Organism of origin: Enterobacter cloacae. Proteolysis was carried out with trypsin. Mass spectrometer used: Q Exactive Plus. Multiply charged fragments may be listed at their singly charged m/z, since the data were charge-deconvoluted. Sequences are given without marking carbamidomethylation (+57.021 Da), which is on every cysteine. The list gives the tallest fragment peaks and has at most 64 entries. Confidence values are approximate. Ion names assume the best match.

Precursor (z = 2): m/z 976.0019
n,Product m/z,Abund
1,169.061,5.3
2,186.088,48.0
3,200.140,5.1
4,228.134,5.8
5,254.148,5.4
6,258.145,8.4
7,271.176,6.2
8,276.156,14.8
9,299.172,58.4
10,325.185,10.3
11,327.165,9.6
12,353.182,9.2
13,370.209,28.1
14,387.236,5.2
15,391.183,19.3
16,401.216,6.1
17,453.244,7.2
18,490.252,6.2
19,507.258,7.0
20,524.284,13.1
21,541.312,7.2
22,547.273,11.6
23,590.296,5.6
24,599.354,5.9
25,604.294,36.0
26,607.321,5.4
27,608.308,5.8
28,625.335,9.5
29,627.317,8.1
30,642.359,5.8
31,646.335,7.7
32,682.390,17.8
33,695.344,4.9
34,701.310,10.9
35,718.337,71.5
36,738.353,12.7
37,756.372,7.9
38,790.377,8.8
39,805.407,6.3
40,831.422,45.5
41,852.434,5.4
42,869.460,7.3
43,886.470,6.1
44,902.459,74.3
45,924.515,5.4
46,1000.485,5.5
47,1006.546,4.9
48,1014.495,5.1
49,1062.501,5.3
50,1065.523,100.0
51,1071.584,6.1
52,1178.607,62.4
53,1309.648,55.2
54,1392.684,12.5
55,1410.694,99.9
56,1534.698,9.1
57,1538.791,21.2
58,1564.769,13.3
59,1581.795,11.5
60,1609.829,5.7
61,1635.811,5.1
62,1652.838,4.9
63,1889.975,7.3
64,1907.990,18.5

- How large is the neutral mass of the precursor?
  From (m/z − 1.00728) × 2 we get 1949.989 Da.

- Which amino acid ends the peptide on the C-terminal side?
  Lysine (K).

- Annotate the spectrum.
  276.156 is y2, 391.183 is y3, 490.252 is y4, 547.273 is y5, 604.294 is y6, 718.337 is y7, 831.422 is y8, 902.459 is y9, 1065.523 is y10, 1178.607 is y11, 1309.648 is y12, 1410.694 is y13, 1581.795 is y14, 1652.838 is y15, 186.088 is b2, 299.172 is b3, 370.209 is b4, 541.312 is b5, 642.359 is b6, 258.145 is y2-H2O, 701.310 is y7-NH3, 1392.684 is y13-H2O, 1564.769 is y14-NH3, 1635.811 is y15-NH3, 169.061 is b2-NH3, 353.182 is b4-NH3, 524.284 is b5-NH3, 625.335 is b6-NH3, 756.372 is b7-NH3, 869.460 is b8-NH3, 271.176 is a3, 200.140 is internal-NL-CO, 228.134 is internal-NL

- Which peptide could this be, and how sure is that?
  1. ANLAK[Carbamyl]TMLYAINGGVDEK (confidence 0.90)